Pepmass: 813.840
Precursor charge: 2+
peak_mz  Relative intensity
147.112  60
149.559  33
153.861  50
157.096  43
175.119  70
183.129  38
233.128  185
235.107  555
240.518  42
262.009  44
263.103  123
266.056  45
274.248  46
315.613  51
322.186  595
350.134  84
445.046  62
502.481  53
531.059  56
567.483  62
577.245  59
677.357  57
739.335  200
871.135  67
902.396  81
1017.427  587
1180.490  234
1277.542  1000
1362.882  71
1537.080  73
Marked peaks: 175.119 (y1), 235.107 (a2), 263.103 (b2), 322.186 (y2), 350.134 (b3), 739.335 (y6), 902.396 (y7), 1017.427 (y8), 1180.490 (y9), 1277.542 (y10)
Peptide call: DFSPYDYSQSDFR
Chance of being right: 99%
Other candidates: none
Elemental formula: C73H95N17O26 | Calculated mass: 1625.6634 Da | Explained intensity: 75% | Cleavages seen: 8 of 12 | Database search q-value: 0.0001 | Source protein: Exosome complex component 10 (Exosc10, P56960) | Protein positions: 816-828 | Species: Mus musculus | Order taken from the database: D1-F2, S8-D11

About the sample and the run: Source organism: Mus musculus. Sample conditions: material: RNA pull-down eluate from differentiated neuronal cell lysate; extract: desthiobiotinylated RNA affinity purification. Cleaved with trypsin. Mass spectrometer used: Q Exactive HF. Fragments with a clear isotope pattern were recalculated as singly charged ions.